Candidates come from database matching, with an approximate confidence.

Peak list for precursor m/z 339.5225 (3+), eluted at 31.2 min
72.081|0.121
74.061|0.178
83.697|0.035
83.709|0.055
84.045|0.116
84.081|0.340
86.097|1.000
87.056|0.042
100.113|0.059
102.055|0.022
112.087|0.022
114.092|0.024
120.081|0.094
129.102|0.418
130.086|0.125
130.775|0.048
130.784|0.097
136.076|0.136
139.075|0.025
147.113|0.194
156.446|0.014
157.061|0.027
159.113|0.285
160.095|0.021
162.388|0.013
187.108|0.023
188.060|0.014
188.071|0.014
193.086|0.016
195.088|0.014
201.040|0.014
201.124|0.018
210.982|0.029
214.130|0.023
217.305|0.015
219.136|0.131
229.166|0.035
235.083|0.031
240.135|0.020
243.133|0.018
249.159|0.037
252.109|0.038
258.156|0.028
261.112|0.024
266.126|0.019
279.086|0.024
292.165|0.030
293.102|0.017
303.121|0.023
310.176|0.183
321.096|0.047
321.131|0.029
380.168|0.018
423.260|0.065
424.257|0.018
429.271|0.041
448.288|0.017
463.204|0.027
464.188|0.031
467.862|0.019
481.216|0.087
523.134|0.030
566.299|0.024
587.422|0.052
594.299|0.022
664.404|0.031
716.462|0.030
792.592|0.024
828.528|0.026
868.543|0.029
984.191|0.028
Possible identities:
* TNHGALIYK - 98%
PTMs: none
Elemental formula: C46H73N13O13
Precursor mass error: +0.6 ppm
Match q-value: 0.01
Source protein: E3 ubiquitin-protein ligase TRIM22 (TRIM22, Q8IYM9)
Residues: 460-468
Measured neutral mass: 1015.546 Da
Marked peaks:
74.06 y1++
84.08 imm K-NH3
86.10 imm L/I
87.06 imm N
129.10 y1-H2O
130.09 y1-NH3
136.08 imm Y
147.11 y1
195.09 internal-HG
252.11 internal-NH
266.13 internal-HGA
292.17 y2-H2O
310.18 y2
380.17 internal-NHGA
423.26 y3
463.20 b5-H2O
464.19 b5-NH3
481.22 b5
594.30 b6
664.40 y6

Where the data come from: Sample from Homo sapiens. Sample details: material: leukemic blasts; clinical group: acute myeloid leukemia; extract: MHC class I peptides. These peptides were analyzed without prior protease digestion. Source instrument: Q Exactive HF.